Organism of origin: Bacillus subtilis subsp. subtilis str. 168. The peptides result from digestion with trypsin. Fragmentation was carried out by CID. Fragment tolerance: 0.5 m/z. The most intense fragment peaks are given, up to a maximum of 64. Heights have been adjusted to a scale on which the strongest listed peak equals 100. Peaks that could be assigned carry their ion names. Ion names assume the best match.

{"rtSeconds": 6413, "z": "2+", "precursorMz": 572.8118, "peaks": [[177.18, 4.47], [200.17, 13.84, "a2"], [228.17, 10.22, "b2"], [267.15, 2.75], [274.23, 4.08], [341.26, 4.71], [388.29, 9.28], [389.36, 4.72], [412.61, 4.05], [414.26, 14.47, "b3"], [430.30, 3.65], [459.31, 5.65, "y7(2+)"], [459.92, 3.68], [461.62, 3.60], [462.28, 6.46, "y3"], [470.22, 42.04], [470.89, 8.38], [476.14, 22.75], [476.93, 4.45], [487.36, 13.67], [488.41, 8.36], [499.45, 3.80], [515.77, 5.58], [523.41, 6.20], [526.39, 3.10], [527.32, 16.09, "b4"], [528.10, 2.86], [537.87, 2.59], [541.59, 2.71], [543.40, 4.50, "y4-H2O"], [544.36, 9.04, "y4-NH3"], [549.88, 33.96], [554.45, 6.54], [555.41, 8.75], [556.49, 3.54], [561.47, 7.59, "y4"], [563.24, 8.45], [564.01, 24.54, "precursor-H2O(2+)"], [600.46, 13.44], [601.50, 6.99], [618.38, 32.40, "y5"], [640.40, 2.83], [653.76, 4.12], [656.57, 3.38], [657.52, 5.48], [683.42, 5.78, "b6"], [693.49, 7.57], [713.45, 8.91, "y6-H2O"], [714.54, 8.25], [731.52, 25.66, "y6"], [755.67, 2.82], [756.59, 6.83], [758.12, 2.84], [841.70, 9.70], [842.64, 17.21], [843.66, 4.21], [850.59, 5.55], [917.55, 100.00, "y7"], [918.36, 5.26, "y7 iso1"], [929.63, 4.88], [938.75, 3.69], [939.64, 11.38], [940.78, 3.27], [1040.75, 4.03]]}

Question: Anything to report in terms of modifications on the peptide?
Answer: No, none to report.

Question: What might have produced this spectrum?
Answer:
1. NIWLGVWEK, confident

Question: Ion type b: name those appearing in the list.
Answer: b2, b3, b4 and b6.

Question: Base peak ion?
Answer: Identity of m/z 917.55: y7 - the last 7 residues (WLGVWEK), charge 1+.

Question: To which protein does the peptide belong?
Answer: Spermidine/spermine N(1)-acetyltransferase (paiA, P21340), residues 126 to 134.

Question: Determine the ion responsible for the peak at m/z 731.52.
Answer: The peak at m/z 731.52 belongs to y6, i.e. the last 6 residues (LGVWEK), charge 1+.